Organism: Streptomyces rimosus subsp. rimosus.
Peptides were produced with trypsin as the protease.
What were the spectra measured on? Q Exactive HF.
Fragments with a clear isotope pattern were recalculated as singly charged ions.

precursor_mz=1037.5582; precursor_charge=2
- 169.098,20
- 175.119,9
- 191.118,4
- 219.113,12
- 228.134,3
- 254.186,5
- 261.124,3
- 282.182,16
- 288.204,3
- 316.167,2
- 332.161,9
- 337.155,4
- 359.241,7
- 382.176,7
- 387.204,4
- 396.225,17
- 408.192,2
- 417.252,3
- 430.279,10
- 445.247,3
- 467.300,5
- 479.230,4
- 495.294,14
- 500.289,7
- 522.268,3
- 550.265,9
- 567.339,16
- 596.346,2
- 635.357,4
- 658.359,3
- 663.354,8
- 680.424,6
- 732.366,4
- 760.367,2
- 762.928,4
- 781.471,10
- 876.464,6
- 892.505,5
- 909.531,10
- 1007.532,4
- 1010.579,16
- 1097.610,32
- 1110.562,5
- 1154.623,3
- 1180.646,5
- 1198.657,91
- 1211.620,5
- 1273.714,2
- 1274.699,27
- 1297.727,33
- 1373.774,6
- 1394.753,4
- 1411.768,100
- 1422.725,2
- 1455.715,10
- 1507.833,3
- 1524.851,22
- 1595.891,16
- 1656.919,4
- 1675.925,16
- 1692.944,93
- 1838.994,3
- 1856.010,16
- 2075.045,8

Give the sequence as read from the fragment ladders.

Charge 2+ and m/z 1037.5582 put the neutral mass of the precursor at 2073.102 Da.

With water plus a proton (19.018) as the starting point, the y ladder from the C-terminus reads:
y1 175.119: +156.101 = R
y2 288.204: +113.085 = L/I
y3 359.241: +71.037 = A
y4 430.279: +71.038 = A
y5 567.339: +137.060 = H
y6 680.424: +113.085 = L/I
y7 781.471: +101.047 = T
y8 909.531: +128.060 = Q
y9 1010.579: +101.048 = T
y10 1097.610: +87.031 = S
y11 1198.657: +101.047 = T
y12 1297.727: +99.070 = V
y13 1411.768: +114.041 = N
y14 1524.851: +113.083 = L/I
y15 1595.891: +71.040 = A
y16 1692.944: +97.053 = P
y17 1856.010: +163.066 = Y
Delta (MH+ - last y): 218.10 = possibly A + F (order not shown)

b series, N-terminal end first, starting from the mass of a proton (1.007):
b2 219.113: +218.106 = possibly A + F (order not shown)
b3 382.176: +163.063 = Y
b4 479.230: +97.054 = P
b5 550.265: +71.035 = A
b6 663.354: +113.089 = L/I
b8 876.464: +213.110 = possibly G + R, or N + V (order not shown)

These singly charged ions give only part of the sequence: <gap 218.106>YPALNVTSTQTLHAALR. Each L may be isoleucine.

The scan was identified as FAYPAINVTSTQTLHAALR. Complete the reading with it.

218.106 Da is FA, whose residues add up to 218.106.
The peptide's calculated mass is 2073.101 Da.

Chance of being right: 0.99
Peak annotations:
y1: 175.119
y2: 288.204
y3: 359.241
y4: 430.279
y5: 567.339
y6: 680.424
y7: 781.471
y8: 909.531
y9: 1010.579
y10: 1097.610
y11: 1198.657
y12: 1297.727
y13: 1411.768
y14: 1524.851
y14²⁺: 762.928
y15: 1595.891
y16: 1692.944
y17: 1856.010
b2: 219.113
b3: 382.176
b4: 479.230
b5: 550.265
b6: 663.354
b8: 876.464
y8-NH3: 892.505
y11-H2O: 1180.646
y13-NH3: 1394.753
y14-NH3: 1507.833
y16-NH3: 1675.925
y17-NH3: 1838.994
b7-NH3: 760.367
a2: 191.118
a6: 635.357
int(PA): 169.098
int(IN): 228.134
int(YP): 261.124
int(PAI): 282.182
int(AYP): 332.161
int(PAIN): 396.225
int(YPAI): 445.247
int(PAINV): 495.294
int(PAINVT): 596.346